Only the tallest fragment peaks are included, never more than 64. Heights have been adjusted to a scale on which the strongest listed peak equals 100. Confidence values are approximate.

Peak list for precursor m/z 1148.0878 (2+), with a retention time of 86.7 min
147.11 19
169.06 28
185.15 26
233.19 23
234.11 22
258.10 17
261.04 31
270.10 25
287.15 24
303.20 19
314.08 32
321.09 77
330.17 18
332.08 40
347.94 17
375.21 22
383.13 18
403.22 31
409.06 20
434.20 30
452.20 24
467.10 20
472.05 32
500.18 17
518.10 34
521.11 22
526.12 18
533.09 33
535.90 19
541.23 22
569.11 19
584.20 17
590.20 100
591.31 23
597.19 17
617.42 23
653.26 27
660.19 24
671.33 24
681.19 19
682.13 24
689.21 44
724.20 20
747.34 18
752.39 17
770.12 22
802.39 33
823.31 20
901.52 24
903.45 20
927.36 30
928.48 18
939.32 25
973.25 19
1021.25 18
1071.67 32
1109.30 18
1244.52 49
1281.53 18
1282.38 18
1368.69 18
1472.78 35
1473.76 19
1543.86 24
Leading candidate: YPSFADAASQADGLVVVGVLM[+57.0215]K (likely)
What each peak is: y1+ +K = 147.11, y7+ = 802.39, y8+ +V = 901.52, y10+ +GL = 1071.67, y14+ = 1472.78, y15+ +A = 1543.86, b2+ +YP = 261.04, b6+ = 681.19, b7+ +A = 752.39, b8+ +A = 823.31, b13+ = 1281.53, y13-NH3+ = 1368.69, b3-H2O+ = 330.17, a2+ = 233.19, a6+ = 653.26, a7+ = 724.20, y14+ isotope = 1473.76

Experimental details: The digest was prepared with trypsin. Fragmented by HCD. Fragments were measured at unit resolution, so match them within 0.5 m/z.